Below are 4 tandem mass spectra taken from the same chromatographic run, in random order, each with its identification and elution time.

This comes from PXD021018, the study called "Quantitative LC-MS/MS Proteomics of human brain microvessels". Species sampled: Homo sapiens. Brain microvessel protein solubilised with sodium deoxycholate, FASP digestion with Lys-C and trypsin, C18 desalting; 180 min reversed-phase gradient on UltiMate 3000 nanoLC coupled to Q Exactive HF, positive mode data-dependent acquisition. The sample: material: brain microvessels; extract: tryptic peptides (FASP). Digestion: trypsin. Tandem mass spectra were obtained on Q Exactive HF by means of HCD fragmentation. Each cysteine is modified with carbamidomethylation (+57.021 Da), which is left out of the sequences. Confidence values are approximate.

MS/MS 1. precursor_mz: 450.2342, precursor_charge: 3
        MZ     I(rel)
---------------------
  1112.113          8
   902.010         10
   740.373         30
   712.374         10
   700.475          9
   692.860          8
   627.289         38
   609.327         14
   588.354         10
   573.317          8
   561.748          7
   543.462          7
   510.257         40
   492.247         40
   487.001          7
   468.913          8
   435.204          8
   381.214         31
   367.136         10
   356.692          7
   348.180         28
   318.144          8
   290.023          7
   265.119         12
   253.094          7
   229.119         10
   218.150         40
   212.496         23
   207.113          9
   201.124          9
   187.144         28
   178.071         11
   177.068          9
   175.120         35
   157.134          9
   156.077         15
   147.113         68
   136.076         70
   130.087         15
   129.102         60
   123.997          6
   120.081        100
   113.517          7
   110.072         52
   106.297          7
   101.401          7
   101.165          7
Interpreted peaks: 110.072 [immonium H], 120.081 [immonium F], 129.102 [y1-H2O], 130.087 [y1-NH3], 136.076 [immonium Y], 147.113 [y1], 201.124 [y2-NH3], 218.150 [y2], 229.119 [VE internal], 253.094 [HD internal], 367.136 [HDN internal], 381.214 [y3], 492.247 [y4-H2O], 510.257 [y4], 609.327 [y5], 627.289 [b5], 712.374 [a6], 740.373 [b6]
First choice: FLHDNIVEYAK
Estimated probability: 99%
Recorded at 53.0 min

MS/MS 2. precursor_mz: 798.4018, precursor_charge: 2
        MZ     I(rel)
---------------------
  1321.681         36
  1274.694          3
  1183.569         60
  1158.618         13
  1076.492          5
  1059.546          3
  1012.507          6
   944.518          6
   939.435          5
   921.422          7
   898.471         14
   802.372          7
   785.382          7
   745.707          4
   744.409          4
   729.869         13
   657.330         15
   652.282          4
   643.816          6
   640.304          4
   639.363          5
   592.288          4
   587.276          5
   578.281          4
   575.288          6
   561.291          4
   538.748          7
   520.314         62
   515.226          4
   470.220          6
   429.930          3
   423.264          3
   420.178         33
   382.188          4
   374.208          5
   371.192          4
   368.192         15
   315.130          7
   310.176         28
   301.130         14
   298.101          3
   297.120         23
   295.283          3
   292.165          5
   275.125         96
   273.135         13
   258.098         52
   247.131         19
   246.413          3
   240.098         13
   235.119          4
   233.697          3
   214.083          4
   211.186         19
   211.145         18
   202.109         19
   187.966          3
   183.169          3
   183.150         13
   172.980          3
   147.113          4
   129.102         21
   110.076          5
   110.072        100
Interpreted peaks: 110.072 [immonium H], 129.102 [y1-H2O], 147.113 [y1], 183.150 [PL-CO internal], 211.145 [PL internal], 235.119 [HP internal], 247.131 [a2], 273.135 [HY-CO internal], 275.125 [b2], 292.165 [y2-H2O], 301.130 [HY internal], 310.176 [y2], 374.208 [PLY internal], 420.178 [b3-H2O], 423.264 [y3], 470.220 [b8(2+)], 515.226 [HYVD internal], 520.314 [y4], 538.748 [b9(2+)], 587.276 [b10(2+)], 643.816 [b11(2+)], 652.282 [b5], 729.869 [y12(2+)], 744.409 [y6], 921.422 [b8-H2O], 939.435 [b8], 944.518 [y8], 1059.546 [y9], 1076.492 [b9], 1158.618 [y10], 1321.681 [y11]
First choice: HHYVDSISHPLYK
Estimated probability: 99%
Recorded at 24.1 min

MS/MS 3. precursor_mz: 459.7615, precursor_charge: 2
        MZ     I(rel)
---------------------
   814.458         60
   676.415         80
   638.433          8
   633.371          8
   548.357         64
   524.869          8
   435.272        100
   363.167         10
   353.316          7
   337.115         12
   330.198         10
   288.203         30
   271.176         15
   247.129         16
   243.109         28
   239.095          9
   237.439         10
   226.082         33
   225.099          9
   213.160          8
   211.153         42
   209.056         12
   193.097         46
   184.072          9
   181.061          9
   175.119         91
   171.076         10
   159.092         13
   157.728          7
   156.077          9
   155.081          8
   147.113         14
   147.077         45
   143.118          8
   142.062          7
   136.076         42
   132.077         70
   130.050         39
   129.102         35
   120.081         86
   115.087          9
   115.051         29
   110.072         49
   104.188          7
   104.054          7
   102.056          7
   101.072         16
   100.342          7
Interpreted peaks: 101.072 [immonium Q], 120.081 [immonium F], 175.119 [y1], 225.099 [b2-H2O], 226.082 [b2-NH3], 243.109 [b2], 271.176 [y2-NH3], 288.203 [y2], 330.198 [y5-NH3(2+)], 435.272 [y3], 548.357 [y4], 676.415 [y5]
First choice: NQQIFLR
Estimated probability: 99%
Recorded at 31.9 min

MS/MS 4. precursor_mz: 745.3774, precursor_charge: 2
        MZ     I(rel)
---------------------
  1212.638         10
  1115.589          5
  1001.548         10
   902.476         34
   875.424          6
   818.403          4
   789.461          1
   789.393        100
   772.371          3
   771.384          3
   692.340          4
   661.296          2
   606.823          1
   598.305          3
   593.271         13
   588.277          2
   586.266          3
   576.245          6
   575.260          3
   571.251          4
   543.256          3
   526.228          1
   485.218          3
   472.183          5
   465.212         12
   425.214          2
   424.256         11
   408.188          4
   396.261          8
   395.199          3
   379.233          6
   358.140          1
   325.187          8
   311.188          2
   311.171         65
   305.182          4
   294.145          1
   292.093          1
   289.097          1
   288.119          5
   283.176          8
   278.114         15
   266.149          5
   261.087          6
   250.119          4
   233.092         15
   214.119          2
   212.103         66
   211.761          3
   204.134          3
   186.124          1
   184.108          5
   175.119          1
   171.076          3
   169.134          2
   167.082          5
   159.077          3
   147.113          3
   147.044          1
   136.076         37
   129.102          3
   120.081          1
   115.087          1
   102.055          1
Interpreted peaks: 129.102 [y1-H2O], 136.076 [immonium Y], 147.113 [y1], 159.077 [TG internal], 184.108 [NP-CO internal], 186.124 [y2-H2O], 204.134 [y2], 212.103 [NP internal], 214.119 [NV internal], 250.119 [a2], 261.087 [b2-NH3], 278.114 [b2], 289.097 [QC internal], 305.182 [y3], 311.171 [PNV internal], 325.187 [PVQ internal], 358.140 [b3-NH3], 395.199 [y7(2+)], 424.256 [PNVL internal], 425.214 [NPNV internal], 465.212 [y4], 472.183 [b4-NH3], 485.218 [PVQC internal], 571.251 [b5-NH3], 575.260 [y5-H2O], 576.245 [y5-NH3], 586.266 [PVQCT internal], 588.277 [b5], 593.271 [y5], 598.305 [y11-NH3(2+)], 606.823 [y11(2+)], 692.340 [y6], 771.384 [y7-H2O], 772.371 [y7-NH3], 789.393 [y7], 902.476 [y8], 1001.548 [y9], 1115.589 [y10], 1212.638 [y11]
First choice: YNPNVLPVQCTGK
Estimated probability: 99%
Recorded at 48.3 min